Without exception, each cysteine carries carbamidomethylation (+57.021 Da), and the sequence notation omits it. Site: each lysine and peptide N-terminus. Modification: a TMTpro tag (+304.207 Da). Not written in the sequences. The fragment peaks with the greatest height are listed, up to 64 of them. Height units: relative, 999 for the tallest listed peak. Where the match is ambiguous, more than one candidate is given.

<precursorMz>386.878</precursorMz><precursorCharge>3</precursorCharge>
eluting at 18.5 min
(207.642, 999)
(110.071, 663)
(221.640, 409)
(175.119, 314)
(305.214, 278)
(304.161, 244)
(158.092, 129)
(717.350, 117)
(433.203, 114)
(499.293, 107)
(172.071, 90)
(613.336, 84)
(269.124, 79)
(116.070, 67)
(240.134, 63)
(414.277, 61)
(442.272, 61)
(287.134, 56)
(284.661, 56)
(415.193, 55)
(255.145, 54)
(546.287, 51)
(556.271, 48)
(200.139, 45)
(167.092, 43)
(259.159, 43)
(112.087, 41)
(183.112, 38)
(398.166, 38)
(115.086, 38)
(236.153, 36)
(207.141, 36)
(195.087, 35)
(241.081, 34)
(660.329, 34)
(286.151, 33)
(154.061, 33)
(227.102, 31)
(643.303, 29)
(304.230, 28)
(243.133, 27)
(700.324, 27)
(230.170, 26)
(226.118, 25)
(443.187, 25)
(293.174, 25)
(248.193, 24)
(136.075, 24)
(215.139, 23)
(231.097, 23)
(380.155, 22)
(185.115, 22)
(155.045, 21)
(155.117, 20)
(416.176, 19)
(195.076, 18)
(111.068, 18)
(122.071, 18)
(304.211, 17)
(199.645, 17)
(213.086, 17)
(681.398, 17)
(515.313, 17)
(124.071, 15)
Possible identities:
#1 HGNIEER, probability 99%
PTMs: only the fixed ones
Formula: C42[13C]7H80N14[15N]2O16
Theoretical neutral mass: 1157.6114 Da
Order not shown by the fragments: none
Peak assignments: 175.119 -> y1+, 304.161 -> y2+, 433.203 -> y3+, 546.287 -> y4+, 660.329 -> y5+, 717.350 -> y6+, 442.272 -> b1+, 221.640 -> b1++, 499.293 -> b2+, 613.336 -> b3+, 158.092 -> y1-NH3+, 286.151 -> y2-H2O+, 287.134 -> y2-NH3+, 415.193 -> y3-H2O+, 416.176 -> y3-NH3+, 643.303 -> y5-NH3+, 700.324 -> y6-NH3+, 414.277 -> a1+, 172.071 -> GN internal, 215.139 -> IE-CO internal, 243.133 -> IE internal, 110.071 -> immonium H, 112.087 -> immonium R-NH3, 305.214 -> whole tag

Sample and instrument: Taxon: Mus musculus. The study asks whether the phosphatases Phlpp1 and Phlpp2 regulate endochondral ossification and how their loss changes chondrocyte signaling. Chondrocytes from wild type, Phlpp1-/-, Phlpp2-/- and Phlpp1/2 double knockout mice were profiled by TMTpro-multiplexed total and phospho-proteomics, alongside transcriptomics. Protease for the digest: trypsin. MS/MS acquired on Orbitrap Fusion Lumos.